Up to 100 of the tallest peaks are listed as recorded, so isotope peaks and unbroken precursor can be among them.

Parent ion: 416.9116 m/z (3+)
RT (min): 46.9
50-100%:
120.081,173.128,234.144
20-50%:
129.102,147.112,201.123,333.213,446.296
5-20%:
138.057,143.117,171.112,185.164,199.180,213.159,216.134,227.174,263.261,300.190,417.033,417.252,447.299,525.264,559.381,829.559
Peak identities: 147.112: y1, 234.144: y2, 333.213: y3, 446.296: y4, 559.381: y5, 201.123: b2, 300.190: b3, 129.102: y1-H2O, 216.134: y2-H2O, 525.264: b6-H2O, 173.128: a2, 143.117: VA-CO internal, 171.112: VA internal, 185.164: LV-CO internal, 199.180: LL-CO internal, 213.159: LV internal, 227.174: LL internal, 120.081: imm F, 447.299: y4 iso1
Match: SLVADGFLLVSK (99%)
Modified residues: none
Formula: C58H97N13O17
Intensity explained: 93%
Bond coverage: 7 of 11
Measured neutral mass: 1247.713 Da
Residues the ladder does not order: S1-L2, A4-F7

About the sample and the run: The sample: material: salivary glands (mature females); extract: soluble protein, trypsin digest. Digested with trypsin. Measured on Q Exactive Plus.